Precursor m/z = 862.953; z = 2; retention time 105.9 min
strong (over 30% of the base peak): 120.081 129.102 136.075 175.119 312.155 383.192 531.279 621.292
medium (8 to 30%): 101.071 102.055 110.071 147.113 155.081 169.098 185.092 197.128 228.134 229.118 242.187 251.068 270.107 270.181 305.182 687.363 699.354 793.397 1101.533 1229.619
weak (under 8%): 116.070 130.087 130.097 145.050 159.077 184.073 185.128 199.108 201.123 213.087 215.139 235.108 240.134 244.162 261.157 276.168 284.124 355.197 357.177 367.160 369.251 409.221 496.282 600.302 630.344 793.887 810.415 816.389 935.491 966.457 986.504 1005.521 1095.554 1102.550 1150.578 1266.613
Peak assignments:
- 102.055: E immonium
- 129.102: y1-H2O
- 130.087: y1-NH3
- 147.113: y1
- 197.128: b2
- 284.124: internal PEG
- 305.182: y3
- 312.155: b3
- 355.197: a4
- 357.177: internal GDAI
- 383.192: b4
- 496.282: b5
- 531.279: y5
- 630.344: y6
- 687.363: y7
- 793.397: y16++
- 986.504: y10
- 1095.554: b11
- 1101.533: y11
- 1229.619: y12
Interpretation: (+26)-IGDAIKDAVEGVPEGTK
Estimated probability: 90%
Modifications: an acetaldehyde adduct on the N-terminus; Monoisotopic mass: 1723.8992 Da; Share of listed intensity explained: 49%; Cleavages seen: 12 of 16; Source protein: Antifreeze protein (D9Q98_007846, A0A9D4THN4); Location: 135-151; Precursor neutral mass: 1723.891 Da

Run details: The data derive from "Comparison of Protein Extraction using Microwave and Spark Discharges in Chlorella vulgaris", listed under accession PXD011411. The material is from Chlorella vulgaris. Experimental condition: material: whole cells; treatment: spark discharge; extract: pellet; time: directly processed. Protease used: trypsin. Instrument used: Q Exactive. Fragmentation used: HCD.